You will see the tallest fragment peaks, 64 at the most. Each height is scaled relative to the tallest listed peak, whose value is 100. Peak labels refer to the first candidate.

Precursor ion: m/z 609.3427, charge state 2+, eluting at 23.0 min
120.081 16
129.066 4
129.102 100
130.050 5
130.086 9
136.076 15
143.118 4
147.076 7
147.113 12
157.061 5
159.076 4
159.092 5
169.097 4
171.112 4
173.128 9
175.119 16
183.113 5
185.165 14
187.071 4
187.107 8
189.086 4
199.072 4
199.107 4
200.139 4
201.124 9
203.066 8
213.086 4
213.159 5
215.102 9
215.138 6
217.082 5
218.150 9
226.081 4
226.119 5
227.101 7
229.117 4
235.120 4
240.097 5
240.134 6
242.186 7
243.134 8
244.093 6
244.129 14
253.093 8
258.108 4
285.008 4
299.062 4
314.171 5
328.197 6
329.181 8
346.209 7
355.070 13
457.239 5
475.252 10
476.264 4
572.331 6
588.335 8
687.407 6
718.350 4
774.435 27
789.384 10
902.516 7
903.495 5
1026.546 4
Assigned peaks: 147.113 -> y1 +K, 218.150 -> y2 +A, 346.209 -> y3 +Q, 475.252 -> y4 +E, 588.335 -> y5 +I, 687.407 -> y6 +V, 774.435 -> y7 +S, 203.066 -> b2 +SD, 129.102 -> y1-H2O, 130.086 -> y1-NH3, 200.139 -> y2-H2O, 201.124 -> y2-NH3, 328.197 -> y3-H2O, 329.181 -> y3-NH3, 457.239 -> y4-H2O
Top hit: SDLKSVIEQAK
Posterior probability: 99%
Modified residues: none
Formula: C52H92N14O19
Precursor error: +3.7 ppm
Residues whose order the peaks leave open: S1-D2, L3-K4

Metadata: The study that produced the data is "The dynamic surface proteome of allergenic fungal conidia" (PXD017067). Live conidia washed in ammonium bicarbonate, shaved with trypsin for 5 min, filtered and dried; secreted proteins purified by C4 SPE and digested. Nano-RSLC C18 reversed-phase, Q Exactive Plus/HF, positive mode, Top10 DDA with HCD. Recorded for this sample: organism: Alternaria alternata; material: resting conidia. Proteins were cut into peptides with trypsin.